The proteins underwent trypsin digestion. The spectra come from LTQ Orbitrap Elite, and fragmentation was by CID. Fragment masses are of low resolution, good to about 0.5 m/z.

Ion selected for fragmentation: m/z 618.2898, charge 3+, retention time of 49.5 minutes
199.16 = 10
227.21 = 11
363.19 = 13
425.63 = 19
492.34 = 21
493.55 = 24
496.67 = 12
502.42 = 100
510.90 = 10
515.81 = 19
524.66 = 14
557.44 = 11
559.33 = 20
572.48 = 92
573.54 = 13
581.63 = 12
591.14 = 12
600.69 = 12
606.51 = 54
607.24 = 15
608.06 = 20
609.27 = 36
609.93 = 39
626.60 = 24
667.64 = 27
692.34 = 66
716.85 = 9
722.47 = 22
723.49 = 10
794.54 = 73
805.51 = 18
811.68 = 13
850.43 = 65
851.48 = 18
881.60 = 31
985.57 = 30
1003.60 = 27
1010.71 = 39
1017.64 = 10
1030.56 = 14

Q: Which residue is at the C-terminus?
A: Arginine, R.

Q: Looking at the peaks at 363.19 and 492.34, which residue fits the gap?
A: The peaks are 129.15 apart, matching glutamate (E) with residue mass 129.04.

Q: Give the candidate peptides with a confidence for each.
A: M[+15.9949]PSAVGYQPTLAEEMGR, probability 99%

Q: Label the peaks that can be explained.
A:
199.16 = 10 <unknown>
227.21 = 11 <b(2)-H2O>
363.19 = 13 <y(3)>
425.63 = 19 <unknown>
492.34 = 21 <y(4)>
493.55 = 24 <y(9)-H2O++>
496.67 = 12 <unknown>
502.42 = 100 <y(9)++ or b(5)>
510.90 = 10 <unknown>
515.81 = 19 <b(10)-H2O++>
524.66 = 14 <unknown>
557.44 = 11 <y(10)-H2O++>
559.33 = 20 <b(6)>
572.48 = 92 <b(11)-H2O++>
573.54 = 13 <unknown>
581.63 = 12 <b(11)++>
591.14 = 12 <unknown>
600.69 = 12 <unknown>
606.51 = 54 <unknown>
607.24 = 15 <unknown>
608.06 = 20 <b(12)-H2O++>
609.27 = 36 <unknown>
609.93 = 39 <unknown>
626.60 = 24 <unknown>
667.64 = 27 <y(12)-H2O++>
692.34 = 66 <y(6)>
716.85 = 9 <unknown>
722.47 = 22 <b(7)>
723.49 = 10 <b(7) M+1>
794.54 = 73 <unknown>
805.51 = 18 <y(7)>
811.68 = 13 <b(15)++>
850.43 = 65 <b(8)>
851.48 = 18 <b(8) M+1>
881.60 = 31 <unknown>
985.57 = 30 <unknown>
1003.60 = 27 <y(9)>
1010.71 = 39 <unknown>
1017.64 = 10 <unknown>
1030.56 = 14 <b(10)-H2O>

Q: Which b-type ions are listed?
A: b6, b7, b8, b11 and b15.

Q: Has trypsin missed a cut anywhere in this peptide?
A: Zero missed sites.

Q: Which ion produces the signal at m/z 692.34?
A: m/z 692.34 is identified as y(6), representing the last 6 residues (AEEMGR), charge 1+.

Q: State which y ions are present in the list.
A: y3, y4, y6, y7 and y9.